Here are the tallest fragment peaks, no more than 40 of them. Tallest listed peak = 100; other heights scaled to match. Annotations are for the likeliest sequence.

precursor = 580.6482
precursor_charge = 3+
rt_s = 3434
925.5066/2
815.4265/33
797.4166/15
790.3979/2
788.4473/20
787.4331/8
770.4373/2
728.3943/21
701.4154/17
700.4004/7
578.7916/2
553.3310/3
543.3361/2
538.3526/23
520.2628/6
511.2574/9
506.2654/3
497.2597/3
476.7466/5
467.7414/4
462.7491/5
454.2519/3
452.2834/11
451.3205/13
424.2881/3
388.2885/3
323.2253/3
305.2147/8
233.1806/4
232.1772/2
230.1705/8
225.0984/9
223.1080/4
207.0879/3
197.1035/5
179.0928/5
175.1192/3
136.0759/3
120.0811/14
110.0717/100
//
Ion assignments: 110.0717 is Imm-H; 120.0811 is Imm-F; 136.0759 is Imm-Y; 197.1035 is int(SH-28); 207.0879 is int(SH-18); 225.0984 is int(SH); 305.2147 is cleaved tag; 424.2881 is a1; 451.3205 is y1; 452.2834 is b1; 454.2519 is y5-18^2; 467.7414 is b5-18^2; 476.7466 is b5^2; 511.2574 is b6-18^2; 520.2628 is b6^2; 538.3526 is y2; 553.3310 is a2; 700.4004 is a3; 701.4154 is y3; 728.3943 is b3; 770.4373 is y4-18; 787.4331 is a4; 788.4473 is y4; 797.4166 is b4-18; 815.4265 is b4; 925.5066 is y5
Proposed sequence: [TMTpro]-FEFSHSYSK[TMTpro]
Chance of being right: 99%
Mods: a TMTpro tag on the N-terminus and a TMTpro tag on K9 | Chemical formula: C69[13C]14H120N14[15N]4O22 | Error: +3.0 ppm | Explained intensity: 88% | Cleavages seen: 7 of 8 | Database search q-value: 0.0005 | Protein's organism: Homo sapiens | Observed mass: 1738.923 Da | Stretches of unproven order: E2-F3

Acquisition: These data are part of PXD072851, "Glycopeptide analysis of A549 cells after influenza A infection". Sample details: organism: Homo sapiens; influenza A virus; strain: A549; material: cells; fraction: F13. The peptides come from proteins digested with trypsin. The data were collected using HCD fragmentation.